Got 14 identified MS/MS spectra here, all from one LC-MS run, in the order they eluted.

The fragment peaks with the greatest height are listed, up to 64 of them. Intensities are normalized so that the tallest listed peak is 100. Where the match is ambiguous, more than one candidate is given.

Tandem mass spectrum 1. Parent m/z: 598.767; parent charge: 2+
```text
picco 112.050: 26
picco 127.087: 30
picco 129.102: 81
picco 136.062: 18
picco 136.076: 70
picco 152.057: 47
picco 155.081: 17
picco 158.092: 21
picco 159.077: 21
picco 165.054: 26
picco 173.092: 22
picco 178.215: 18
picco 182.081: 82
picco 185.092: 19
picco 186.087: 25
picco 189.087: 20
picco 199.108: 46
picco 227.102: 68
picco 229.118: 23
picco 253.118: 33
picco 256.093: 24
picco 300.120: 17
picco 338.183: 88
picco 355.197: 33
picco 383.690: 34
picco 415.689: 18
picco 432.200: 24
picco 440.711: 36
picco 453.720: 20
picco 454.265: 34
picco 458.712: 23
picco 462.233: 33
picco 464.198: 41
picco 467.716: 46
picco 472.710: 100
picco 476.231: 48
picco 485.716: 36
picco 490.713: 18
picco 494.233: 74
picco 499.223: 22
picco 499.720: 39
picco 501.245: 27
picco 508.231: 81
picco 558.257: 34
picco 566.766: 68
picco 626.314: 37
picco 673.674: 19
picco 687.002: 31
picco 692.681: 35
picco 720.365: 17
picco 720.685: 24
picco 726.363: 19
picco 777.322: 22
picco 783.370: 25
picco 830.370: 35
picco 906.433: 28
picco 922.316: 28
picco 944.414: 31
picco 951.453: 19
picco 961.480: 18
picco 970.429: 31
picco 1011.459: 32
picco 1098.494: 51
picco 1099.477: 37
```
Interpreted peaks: 182.081 = y1, 253.118 = y2, 970.429 = y9, 485.716 = y9++, 1099.477 = y10, 227.102 = b2, 355.197 = b3, 454.265 = b4, 626.314 = b6, 830.370 = b8, 415.689 = b8++, 944.414 = b9, 472.710 = b9++, 508.231 = b10++, 906.433 = y9-CH4SO, 453.720 = y9-CH4SO++, 464.198 = b9-NH3++, 951.453 = b10-CH4SO, 499.223 = b10-H2O++, 499.720 = b10-NH3++, 199.108 = a2, 566.766 = prec-CH4SO++, 136.076 = immonium Y
Candidate peptides:
1. PEKVGDGM(+15.99)NAY	0.99

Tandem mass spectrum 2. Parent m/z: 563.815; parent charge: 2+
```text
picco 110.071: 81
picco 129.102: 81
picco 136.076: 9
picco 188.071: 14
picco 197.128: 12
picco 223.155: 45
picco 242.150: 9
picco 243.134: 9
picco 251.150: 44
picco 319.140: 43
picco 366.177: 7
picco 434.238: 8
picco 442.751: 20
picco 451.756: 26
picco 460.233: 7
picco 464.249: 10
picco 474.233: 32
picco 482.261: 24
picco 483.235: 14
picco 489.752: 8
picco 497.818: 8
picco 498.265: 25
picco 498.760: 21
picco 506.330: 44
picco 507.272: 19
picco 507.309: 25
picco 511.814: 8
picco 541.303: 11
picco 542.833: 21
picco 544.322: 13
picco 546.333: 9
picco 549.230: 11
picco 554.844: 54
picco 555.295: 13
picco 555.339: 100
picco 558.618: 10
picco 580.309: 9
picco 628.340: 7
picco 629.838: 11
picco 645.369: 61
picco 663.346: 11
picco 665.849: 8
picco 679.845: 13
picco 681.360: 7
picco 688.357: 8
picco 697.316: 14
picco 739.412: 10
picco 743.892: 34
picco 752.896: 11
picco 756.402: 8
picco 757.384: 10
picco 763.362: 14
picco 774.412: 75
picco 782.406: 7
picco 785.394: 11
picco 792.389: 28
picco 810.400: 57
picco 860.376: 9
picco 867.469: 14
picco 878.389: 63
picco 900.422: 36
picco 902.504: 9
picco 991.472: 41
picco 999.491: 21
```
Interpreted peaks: 544.322 = y4, 645.369 = y5, 774.412 = y6, 902.504 = y7, 451.756 = y7++, 482.261 = b4, 739.412 = b6, 867.469 = b7, 434.238 = b7++, 498.265 = b8++, 242.150 = y2-H2O, 243.134 = y2-NH3, 628.340 = y5-NH3, 756.402 = y6-H2O, 757.384 = y6-NH3, 442.751 = y7-H2O++, 464.249 = b4-H2O, 489.752 = b8-NH3++, 197.128 = a2
Candidate peptides:
1. (-17.03)-QLKETRQQL	0.99
Further peaks fit a co-eluting peptide: HLDTLTEHY/2 at m/z 564.77, with 251.150 = b2, 319.140 = y2, 366.177 = b3, 549.230 = y4, 580.309 = b5, 681.360 = b6, 763.362 = y6, 810.400 = b7, 878.389 = y7, 991.472 = y8

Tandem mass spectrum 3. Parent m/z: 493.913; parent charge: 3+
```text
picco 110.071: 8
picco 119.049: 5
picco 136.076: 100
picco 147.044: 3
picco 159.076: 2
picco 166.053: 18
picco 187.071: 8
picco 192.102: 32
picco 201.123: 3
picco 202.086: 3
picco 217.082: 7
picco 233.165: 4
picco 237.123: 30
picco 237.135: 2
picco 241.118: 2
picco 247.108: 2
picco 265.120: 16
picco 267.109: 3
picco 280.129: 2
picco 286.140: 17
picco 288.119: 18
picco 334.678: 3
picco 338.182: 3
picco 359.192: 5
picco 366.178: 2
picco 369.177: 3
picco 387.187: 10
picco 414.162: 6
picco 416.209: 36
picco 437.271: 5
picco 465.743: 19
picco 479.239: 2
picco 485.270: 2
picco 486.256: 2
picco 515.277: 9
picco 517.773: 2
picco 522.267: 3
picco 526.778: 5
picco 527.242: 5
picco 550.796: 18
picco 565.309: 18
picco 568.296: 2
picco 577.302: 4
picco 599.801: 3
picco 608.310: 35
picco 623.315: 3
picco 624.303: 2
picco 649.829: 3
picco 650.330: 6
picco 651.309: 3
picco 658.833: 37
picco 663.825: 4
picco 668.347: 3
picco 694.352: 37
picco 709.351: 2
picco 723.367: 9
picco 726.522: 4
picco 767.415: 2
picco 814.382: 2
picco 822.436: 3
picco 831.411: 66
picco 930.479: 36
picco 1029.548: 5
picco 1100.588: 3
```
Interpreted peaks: 338.182 = y2, 565.309 = y4, 694.352 = y5, 831.411 = y6, 416.209 = y6++, 930.479 = y7, 465.743 = y7++, 1029.548 = y8, 515.277 = y8++, 1100.588 = y9, 550.796 = y9++, 608.310 = y10++, 658.833 = y11++, 265.120 = b2, 649.829 = b11++, 814.382 = y6-NH3, 599.801 = y10-NH3++, 247.108 = b2-H2O, 237.123 = a2, 159.076 = DA-CO internal, 187.071 = DA internal, 217.082 = TD internal, 237.135 = VH internal, 267.109 = HE internal, 286.140 = DAV internal, 288.119 = TDA internal, 366.178 = VHE internal, 387.187 = TDAV internal, 110.071 = immonium H, 136.076 = immonium Y
Candidate peptides:
1. YTDAVVHEVQRY	0.99
Further peaks fit a co-eluting peptide: LPSNDPVVM(+15.99)/2 at m/z 494.24, with 166.053 = y1, 527.242 = b5, 624.303 = b6, 723.367 = b7, 822.436 = b8

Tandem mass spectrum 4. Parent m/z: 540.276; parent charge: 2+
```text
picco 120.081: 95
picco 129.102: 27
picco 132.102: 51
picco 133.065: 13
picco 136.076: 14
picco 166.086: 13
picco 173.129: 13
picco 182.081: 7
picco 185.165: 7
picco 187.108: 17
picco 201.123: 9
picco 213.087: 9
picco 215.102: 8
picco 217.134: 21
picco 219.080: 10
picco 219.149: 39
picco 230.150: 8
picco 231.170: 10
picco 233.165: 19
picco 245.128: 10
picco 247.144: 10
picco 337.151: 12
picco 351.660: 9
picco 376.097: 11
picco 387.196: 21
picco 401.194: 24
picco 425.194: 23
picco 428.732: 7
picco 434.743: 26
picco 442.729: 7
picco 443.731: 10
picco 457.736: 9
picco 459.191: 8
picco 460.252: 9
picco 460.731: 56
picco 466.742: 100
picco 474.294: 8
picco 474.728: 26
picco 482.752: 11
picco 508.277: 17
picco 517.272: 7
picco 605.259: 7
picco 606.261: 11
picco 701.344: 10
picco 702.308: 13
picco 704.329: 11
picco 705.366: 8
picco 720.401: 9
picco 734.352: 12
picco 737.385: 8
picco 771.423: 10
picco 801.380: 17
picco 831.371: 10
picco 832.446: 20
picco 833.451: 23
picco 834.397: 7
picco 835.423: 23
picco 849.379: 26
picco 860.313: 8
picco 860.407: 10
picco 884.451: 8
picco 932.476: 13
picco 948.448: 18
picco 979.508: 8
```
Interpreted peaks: 132.102 = y1, 231.170 = y2, 474.294 = y4, 720.401 = y6, 835.423 = y7, 932.476 = y8, 466.742 = y8++, 245.128 = b2, 606.261 = b5, 734.352 = b6, 849.379 = b7, 425.194 = b7++, 948.448 = b8, 474.728 = b8++, 771.423 = y7-CH4SO, 434.743 = y8-CH4SO++, 457.736 = y8-H2O++, 831.371 = b7-H2O, 884.451 = b8-CH4SO, 217.134 = a2, 508.277 = prec-CH4SO++, 187.108 = DV-CO internal, 213.087 = PD internal, 215.102 = DV internal, 459.191 = PDM(+15.99)V internal, 702.308 = PDM(+15.99)VKD internal, 120.081 = immonium F
Candidate peptides:
1. FPDM(+15.99)VKDVI	0.99

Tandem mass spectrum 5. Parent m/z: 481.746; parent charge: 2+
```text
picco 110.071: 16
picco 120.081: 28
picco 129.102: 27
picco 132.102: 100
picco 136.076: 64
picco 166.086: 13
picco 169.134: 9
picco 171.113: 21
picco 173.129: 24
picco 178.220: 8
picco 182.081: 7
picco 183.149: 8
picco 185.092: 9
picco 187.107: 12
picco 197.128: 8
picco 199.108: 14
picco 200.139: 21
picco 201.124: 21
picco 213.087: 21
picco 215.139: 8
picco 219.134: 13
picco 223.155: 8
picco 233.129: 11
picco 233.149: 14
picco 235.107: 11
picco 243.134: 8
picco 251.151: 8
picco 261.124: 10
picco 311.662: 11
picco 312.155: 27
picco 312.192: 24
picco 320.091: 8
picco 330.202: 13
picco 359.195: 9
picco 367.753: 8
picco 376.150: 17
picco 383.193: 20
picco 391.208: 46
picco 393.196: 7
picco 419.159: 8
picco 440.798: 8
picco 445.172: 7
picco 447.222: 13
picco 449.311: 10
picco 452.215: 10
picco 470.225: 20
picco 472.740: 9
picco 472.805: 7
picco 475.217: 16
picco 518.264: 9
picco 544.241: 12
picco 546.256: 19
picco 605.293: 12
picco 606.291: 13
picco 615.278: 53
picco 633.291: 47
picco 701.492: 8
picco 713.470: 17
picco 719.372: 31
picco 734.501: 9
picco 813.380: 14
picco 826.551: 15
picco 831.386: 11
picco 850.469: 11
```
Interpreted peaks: 132.102 = y1, 233.149 = y2, 330.202 = y3, 261.124 = b2, 376.150 = b3, 475.217 = b4, 546.256 = b5, 633.291 = b6, 831.386 = b8, 215.139 = y2-H2O, 312.192 = y3-H2O, 615.278 = b6-H2O, 813.380 = b8-H2O, 233.129 = a2, 447.222 = a4, 518.264 = a5, 605.293 = a6, 472.740 = prec-H2O++, 312.155 = PDV internal, 383.193 = PDVA internal, 470.225 = PDVAS internal, 136.076 = immonium Y
Candidate peptides:
1. YPDVASPTL	0.98

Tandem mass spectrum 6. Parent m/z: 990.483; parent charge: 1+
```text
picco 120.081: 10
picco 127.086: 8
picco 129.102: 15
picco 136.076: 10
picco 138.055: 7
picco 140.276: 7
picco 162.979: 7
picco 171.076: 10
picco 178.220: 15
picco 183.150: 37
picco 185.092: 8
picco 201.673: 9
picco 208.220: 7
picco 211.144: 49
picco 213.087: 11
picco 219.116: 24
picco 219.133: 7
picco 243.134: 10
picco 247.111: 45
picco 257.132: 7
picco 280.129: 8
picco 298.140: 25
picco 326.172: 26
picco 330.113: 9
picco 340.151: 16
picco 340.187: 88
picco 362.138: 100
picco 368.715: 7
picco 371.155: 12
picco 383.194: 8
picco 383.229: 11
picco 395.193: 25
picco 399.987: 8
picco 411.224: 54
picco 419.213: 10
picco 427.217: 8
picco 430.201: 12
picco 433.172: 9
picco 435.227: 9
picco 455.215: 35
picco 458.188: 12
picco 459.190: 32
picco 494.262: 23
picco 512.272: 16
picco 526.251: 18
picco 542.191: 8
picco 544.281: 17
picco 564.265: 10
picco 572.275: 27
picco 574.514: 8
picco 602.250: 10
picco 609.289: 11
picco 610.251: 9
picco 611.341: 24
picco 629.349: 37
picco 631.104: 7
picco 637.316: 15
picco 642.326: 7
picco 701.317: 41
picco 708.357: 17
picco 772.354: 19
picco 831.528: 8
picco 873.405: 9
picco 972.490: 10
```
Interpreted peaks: 219.133 = y2, 419.213 = y4, 629.349 = y6, 247.111 = b2, 362.138 = b3, 459.190 = b4, 572.275 = b5, 701.317 = b6, 772.354 = b7, 873.405 = b8, 611.341 = y6-H2O, 298.140 = b3-CH4SO, 395.193 = b4-CH4SO, 637.316 = b6-CH4SO, 708.357 = b7-CH4SO, 219.116 = a2, 544.281 = a5, 326.172 = DPL internal, 340.187 = PLE internal, 411.224 = PLEA internal, 455.215 = DPLE internal, 512.272 = PLEAT internal
Candidate peptides:
1. M(+15.99)VDPLEATV	0.99

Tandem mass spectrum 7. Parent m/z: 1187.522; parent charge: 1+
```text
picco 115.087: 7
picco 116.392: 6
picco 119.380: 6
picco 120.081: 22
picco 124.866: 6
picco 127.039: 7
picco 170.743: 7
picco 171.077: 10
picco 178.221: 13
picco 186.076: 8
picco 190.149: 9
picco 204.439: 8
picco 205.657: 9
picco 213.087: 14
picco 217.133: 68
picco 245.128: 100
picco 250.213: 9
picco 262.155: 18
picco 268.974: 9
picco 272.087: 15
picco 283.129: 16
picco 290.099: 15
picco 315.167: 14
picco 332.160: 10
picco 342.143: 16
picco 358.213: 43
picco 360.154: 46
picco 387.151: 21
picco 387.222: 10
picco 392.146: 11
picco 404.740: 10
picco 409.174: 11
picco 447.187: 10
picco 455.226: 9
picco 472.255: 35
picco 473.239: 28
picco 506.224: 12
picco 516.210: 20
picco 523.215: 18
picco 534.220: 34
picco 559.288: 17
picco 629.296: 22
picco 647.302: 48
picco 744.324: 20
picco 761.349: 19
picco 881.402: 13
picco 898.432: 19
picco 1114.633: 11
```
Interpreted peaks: 283.129 = y2, 898.432 = y8, 290.099 = b3, 387.151 = b4, 534.220 = b5, 647.302 = b6, 761.349 = b7, 409.174 = y4-H2O, 523.215 = y5-H2O, 881.402 = y8-NH3, 516.210 = b5-H2O, 629.296 = b6-H2O, 744.324 = b7-NH3, 506.224 = a5, 315.167 = LNS internal, 358.213 = PFL internal, 360.154 = DPF internal, 447.187 = SDPF internal, 472.255 = PFLN internal, 473.239 = DPFL internal, 559.288 = PFLNS internal, 120.081 = immonium F
Candidate peptides:
1. SSDPFLNSGTY	0.99

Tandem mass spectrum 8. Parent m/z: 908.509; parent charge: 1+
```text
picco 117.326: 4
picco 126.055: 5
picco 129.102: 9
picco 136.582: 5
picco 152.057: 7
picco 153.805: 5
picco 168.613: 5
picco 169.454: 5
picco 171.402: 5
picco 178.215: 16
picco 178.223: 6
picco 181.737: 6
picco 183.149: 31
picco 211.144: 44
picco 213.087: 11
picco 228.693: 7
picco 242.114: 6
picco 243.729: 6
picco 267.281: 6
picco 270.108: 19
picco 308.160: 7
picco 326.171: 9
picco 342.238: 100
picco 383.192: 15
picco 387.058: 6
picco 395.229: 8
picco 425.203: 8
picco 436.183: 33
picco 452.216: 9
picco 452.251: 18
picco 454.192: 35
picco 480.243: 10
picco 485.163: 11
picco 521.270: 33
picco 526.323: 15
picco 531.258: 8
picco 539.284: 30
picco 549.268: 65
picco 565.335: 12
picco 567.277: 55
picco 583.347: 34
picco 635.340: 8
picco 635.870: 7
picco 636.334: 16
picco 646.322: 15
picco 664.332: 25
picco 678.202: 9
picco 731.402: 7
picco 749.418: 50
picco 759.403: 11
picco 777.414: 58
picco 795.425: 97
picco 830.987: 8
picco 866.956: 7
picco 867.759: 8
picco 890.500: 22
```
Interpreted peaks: 342.238 = y3, 526.323 = y5, 583.347 = y6, 795.425 = y8, 211.144 = b2, 326.171 = b3, 383.192 = b4, 480.243 = b5, 567.277 = b6, 664.332 = b7, 777.414 = b8, 565.335 = y6-H2O, 549.268 = b6-H2O, 646.322 = b7-H2O, 759.403 = b8-H2O, 183.149 = a2, 452.251 = a5, 539.284 = a6, 636.334 = a7, 749.418 = a8, 890.500 = prec-H2O, 213.087 = PD internal, 242.114 = GPS internal, 270.108 = PDG internal, 395.229 = PSPL internal, 454.192 = PDGPS internal
Candidate peptides:
1. LPDGPSPLL	0.99

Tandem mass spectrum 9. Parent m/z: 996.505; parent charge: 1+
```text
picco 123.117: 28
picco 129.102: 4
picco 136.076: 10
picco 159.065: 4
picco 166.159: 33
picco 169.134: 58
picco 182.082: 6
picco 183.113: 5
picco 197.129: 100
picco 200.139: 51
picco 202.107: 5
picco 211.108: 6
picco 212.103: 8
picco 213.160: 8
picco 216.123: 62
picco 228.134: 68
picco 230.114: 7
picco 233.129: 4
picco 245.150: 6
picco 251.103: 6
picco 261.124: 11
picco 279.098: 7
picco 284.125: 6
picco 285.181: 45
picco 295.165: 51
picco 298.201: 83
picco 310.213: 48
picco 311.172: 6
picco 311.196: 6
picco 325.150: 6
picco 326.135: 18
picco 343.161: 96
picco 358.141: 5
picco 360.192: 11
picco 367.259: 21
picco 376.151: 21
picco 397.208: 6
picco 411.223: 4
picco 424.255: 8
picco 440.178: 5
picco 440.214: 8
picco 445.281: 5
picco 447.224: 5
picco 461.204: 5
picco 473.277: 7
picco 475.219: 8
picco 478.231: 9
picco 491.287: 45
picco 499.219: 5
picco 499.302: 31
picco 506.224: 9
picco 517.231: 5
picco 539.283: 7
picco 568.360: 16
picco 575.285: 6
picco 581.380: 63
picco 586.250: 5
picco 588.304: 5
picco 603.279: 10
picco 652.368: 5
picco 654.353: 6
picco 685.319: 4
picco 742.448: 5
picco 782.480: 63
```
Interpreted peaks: 182.082 = y1, 295.165 = y2, 491.287 = y4, 654.353 = y5, 228.134 = b2, 343.161 = b3, 506.224 = b4, 603.279 = b5, 473.277 = y4-H2O, 586.250 = b5-NH3, 685.319 = b6-NH3, 200.139 = a2, 478.231 = a4, 575.285 = a5, 310.213 = PVL internal, 360.192 = YPV internal, 376.151 = DYP internal, 475.219 = DYPV internal, 136.076 = immonium Y
Candidate peptides:
1. NIDYPVLY	0.99

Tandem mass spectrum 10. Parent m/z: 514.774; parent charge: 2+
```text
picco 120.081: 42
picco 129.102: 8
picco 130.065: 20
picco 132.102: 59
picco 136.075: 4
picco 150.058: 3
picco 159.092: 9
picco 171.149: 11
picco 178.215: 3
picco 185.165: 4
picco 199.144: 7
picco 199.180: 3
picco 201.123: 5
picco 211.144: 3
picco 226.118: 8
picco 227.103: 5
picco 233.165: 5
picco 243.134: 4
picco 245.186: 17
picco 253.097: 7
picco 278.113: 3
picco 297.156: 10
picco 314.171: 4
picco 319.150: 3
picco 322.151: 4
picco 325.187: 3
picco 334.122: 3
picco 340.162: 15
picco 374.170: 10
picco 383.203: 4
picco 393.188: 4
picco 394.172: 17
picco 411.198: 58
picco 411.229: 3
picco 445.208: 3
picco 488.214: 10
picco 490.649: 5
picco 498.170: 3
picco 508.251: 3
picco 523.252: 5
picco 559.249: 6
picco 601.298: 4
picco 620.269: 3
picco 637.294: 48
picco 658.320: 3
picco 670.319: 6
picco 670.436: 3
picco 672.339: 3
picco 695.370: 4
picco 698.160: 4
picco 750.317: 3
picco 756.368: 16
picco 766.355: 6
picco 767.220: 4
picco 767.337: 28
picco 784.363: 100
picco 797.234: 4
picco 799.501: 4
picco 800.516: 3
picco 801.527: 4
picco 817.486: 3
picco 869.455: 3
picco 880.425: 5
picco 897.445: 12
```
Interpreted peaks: 132.102 = y1, 245.186 = y2, 340.162 = b3, 411.198 = b4, 508.251 = b5, 637.294 = b6, 784.363 = b7, 897.445 = b8, 322.151 = b3-H2O, 393.188 = b4-H2O, 394.172 = b4-NH3, 620.269 = b6-NH3, 766.355 = b7-H2O, 767.337 = b7-NH3, 880.425 = b8-NH3, 383.203 = a4, 756.368 = a7, 869.455 = a8, 226.118 = PQ internal, 227.103 = PE internal, 297.156 = PQA internal, 374.170 = PEF internal, 445.208 = APEF internal, 523.252 = PQAPE internal, 670.319 = PQAPEF internal, 120.081 = immonium F
Candidate peptides:
1. NPQAPEFIL	0.99

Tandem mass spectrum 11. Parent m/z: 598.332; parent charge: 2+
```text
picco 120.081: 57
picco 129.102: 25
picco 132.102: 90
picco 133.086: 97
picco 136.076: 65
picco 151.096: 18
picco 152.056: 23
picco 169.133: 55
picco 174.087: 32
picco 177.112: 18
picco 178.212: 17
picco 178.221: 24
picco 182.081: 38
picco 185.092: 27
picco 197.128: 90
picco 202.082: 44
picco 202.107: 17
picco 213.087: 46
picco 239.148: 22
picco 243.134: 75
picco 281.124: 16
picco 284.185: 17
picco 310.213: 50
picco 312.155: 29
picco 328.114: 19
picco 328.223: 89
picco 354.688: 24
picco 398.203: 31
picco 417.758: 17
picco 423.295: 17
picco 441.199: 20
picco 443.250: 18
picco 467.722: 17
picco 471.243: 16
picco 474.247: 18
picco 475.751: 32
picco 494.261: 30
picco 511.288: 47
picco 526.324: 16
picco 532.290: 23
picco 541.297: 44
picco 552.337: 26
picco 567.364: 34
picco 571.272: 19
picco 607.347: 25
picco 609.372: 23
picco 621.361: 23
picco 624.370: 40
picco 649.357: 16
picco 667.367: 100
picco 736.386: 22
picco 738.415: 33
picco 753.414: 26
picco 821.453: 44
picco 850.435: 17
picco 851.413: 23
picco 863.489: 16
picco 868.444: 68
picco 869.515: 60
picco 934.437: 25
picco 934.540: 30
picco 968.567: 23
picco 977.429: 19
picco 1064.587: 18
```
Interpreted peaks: 132.102 = y1, 328.223 = y3, 443.250 = y4, 202.082 = b2, 398.203 = b4, 511.288 = b5, 624.370 = b6, 753.414 = b7, 868.444 = b8, 310.213 = y3-H2O, 667.367 = y6-H2O, 281.124 = b3-H2O, 494.261 = b5-NH3, 607.347 = b6-NH3, 736.386 = b7-NH3, 850.435 = b8-H2O, 851.413 = b8-NH3, 174.087 = a2, 312.155 = DPV internal, 423.295 = PVLL internal, 441.199 = EDPV internal, 471.243 = LLED internal, 552.337 = PVLLE internal
Candidate peptides:
1. NSPVLLEDPVL	0.99

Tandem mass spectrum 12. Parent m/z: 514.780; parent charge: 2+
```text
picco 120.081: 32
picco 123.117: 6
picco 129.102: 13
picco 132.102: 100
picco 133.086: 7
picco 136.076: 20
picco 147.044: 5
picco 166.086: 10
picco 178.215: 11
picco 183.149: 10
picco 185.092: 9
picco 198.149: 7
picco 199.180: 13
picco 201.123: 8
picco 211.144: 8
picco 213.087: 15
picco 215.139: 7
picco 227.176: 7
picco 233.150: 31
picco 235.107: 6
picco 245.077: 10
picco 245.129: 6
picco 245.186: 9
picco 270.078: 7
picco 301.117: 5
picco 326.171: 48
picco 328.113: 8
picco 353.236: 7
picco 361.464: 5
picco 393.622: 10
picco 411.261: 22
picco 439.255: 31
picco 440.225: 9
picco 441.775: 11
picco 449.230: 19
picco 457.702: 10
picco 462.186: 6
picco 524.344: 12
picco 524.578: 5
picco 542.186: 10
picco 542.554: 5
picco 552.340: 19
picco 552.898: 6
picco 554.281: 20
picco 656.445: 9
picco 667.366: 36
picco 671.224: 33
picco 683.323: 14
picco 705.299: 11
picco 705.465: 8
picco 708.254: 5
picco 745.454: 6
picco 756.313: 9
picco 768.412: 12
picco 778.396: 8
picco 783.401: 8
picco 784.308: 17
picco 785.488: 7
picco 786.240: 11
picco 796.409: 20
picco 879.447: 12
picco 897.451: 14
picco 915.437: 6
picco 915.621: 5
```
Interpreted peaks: 132.102 = y1, 233.150 = y2, 211.144 = b2, 326.171 = b3, 439.255 = b4, 552.340 = b5, 667.366 = b6, 796.409 = b7, 897.451 = b8, 215.139 = y2-H2O, 778.396 = b7-H2O, 879.447 = b8-H2O, 183.149 = a2, 411.261 = a4, 524.344 = a5, 768.412 = a7, 554.281 = PDLID internal, 683.323 = PDLIDE internal
Candidate peptides:
1. LPDLIDETL	0.95

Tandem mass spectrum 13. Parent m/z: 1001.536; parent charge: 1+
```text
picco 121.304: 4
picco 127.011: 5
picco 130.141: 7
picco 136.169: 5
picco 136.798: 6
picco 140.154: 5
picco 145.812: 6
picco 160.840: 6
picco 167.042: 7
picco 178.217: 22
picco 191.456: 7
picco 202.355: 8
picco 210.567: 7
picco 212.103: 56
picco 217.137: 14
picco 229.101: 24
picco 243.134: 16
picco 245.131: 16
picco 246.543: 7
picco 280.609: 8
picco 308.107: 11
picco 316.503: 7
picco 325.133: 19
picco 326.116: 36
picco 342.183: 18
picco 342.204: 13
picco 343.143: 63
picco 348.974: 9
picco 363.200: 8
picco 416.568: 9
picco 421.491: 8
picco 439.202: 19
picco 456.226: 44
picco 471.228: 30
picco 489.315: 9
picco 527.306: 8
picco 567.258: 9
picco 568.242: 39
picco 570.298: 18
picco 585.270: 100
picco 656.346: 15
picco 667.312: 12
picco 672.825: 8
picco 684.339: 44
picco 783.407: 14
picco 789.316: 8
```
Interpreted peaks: 212.103 = b2, 343.143 = b3, 456.226 = b4, 585.270 = b5, 684.339 = b6, 783.407 = b7, 439.202 = b4-NH3, 567.258 = b5-H2O, 568.242 = b5-NH3, 667.312 = b6-NH3, 656.346 = a6, 217.137 = ML-CO internal, 229.101 = PM internal, 243.134 = LE internal, 245.131 = ML internal, 342.183 = PML internal, 342.204 = LEV internal, 471.228 = PMLE internal, 570.298 = PMLEV internal
Candidate peptides:
1. NPMLEVVSL	0.99

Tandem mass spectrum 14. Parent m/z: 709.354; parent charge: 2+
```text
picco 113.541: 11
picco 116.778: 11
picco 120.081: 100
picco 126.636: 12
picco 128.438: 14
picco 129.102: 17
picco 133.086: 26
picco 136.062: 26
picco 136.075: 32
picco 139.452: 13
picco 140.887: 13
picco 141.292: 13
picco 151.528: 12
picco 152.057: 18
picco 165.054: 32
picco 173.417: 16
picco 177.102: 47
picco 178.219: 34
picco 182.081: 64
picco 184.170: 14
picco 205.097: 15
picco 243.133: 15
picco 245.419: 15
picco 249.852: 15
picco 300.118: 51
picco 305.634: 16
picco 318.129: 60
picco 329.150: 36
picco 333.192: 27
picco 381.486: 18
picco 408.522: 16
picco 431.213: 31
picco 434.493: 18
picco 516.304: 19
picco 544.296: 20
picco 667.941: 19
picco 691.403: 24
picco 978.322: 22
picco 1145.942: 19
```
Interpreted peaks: 182.081 = y1, 329.150 = y2, 318.129 = b3, 431.213 = b4, 544.296 = b5, 300.118 = b3-H2O, 516.304 = a5, 177.102 = FG-CO internal, 205.097 = FG internal, 243.133 = EL internal, 120.081 = immonium F, 136.075 = immonium Y
Candidate peptides:
1. TSELIGQFGVGFY	0.90

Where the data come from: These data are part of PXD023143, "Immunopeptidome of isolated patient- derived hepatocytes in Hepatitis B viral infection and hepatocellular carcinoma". The sample material stems from Homo sapiens. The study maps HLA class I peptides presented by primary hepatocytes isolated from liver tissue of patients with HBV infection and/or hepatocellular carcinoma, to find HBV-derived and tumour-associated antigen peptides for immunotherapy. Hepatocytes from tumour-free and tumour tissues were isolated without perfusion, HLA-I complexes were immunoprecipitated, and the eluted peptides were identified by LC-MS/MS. Conditions of this sample: extract: HLA-I bound peptides (immunoprecipitation). Peptides analyzed as is, no protease digest. The mass spectrometer used was Orbitrap Fusion Lumos, with HCD as the fragmentation method.